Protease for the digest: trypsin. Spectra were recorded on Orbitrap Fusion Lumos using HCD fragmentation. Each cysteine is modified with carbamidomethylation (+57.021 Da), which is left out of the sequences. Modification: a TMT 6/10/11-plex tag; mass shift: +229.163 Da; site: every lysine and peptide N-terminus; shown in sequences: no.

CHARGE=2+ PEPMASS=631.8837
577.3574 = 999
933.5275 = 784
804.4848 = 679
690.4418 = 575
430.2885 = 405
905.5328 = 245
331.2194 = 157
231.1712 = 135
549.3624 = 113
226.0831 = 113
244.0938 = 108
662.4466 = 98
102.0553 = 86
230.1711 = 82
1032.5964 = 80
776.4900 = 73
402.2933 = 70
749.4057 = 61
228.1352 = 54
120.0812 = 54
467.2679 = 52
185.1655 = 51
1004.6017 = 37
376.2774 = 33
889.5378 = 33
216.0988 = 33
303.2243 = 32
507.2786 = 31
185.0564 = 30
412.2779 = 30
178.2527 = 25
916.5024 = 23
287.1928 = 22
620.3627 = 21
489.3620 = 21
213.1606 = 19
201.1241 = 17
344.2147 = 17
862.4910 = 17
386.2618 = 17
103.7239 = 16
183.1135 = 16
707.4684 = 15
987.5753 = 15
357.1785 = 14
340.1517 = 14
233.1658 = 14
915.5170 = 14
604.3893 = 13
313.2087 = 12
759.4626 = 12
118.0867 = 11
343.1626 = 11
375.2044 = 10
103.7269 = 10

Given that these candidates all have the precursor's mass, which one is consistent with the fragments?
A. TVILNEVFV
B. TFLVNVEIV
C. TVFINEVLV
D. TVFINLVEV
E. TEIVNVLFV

C - TVFINEVLV. Tally of matched b and y ions: 3 for A, 6 for B, 9 for C, 6 for D and 2 for E.

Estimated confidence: 99%
Peak identities: 102.0553: imm. E, 118.0867: y1, 120.0812: imm. F, 213.1606: y2-H2O, 216.0988: int NE-CO, 226.0831: int NE-H2O, 228.1352: int IN, 230.1711: intact tag, 231.1712: y2, 244.0938: int NE, 303.2243: a1, 331.2194: b1, 343.1626: int NEV, 357.1785: int INE, 375.2044: int FIN, 402.2933: a2, 412.2779: b2-H2O, 430.2885: b2, 549.3624: a3, 577.3574: b3, 662.4466: a4, 690.4418: b4, 776.4900: a5, 804.4848: b5, 905.5328: a6, 915.5170: b6-H2O, 916.5024: b6-NH3, 933.5275: b6, 1004.6017: a7, 1032.5964: b7